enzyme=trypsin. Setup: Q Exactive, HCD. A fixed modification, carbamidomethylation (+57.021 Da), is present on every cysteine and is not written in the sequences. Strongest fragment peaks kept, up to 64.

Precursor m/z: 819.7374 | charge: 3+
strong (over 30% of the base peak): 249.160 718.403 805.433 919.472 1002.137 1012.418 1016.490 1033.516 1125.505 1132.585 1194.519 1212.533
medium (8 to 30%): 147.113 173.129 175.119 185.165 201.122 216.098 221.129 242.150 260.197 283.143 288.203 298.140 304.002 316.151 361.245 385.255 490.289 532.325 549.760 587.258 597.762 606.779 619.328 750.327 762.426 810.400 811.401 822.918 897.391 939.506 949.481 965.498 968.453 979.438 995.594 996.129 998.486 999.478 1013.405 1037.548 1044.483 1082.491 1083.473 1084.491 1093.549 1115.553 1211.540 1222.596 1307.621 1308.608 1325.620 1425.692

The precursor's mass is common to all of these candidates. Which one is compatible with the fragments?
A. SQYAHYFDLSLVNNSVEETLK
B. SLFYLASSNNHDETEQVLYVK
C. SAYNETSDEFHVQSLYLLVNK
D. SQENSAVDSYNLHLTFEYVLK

Option A. Series b and y, matched ions: 18 for A, 3 for B, 1 for C and 4 for D.

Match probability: 99%
Ions assigned: 147.113 is y1+, 260.197 is y2+, 361.245 is y3+, 490.289 is y4+, 619.328 is y5+, 718.403 is y6+, 805.433 is y7+, 919.472 is y8+, 1033.516 is y9+, 1132.585 is y10+, 216.098 is b2+, 587.258 is b5+, 750.327 is b6+, 897.391 is b7+, 1012.418 is b8+, 1125.505 is b9+, 1212.533 is b10+, 1325.620 is b11+, 1016.490 is y9-NH3+, 1115.553 is y10-NH3+, 1194.519 is b10-H2O+, 597.762 is b10-H2O++, 1307.621 is b11-H2O+, 173.129 is int. LS-CO, 201.122 is int. LS, 298.140 is int. DLS-H2O, 316.151 is int. DLS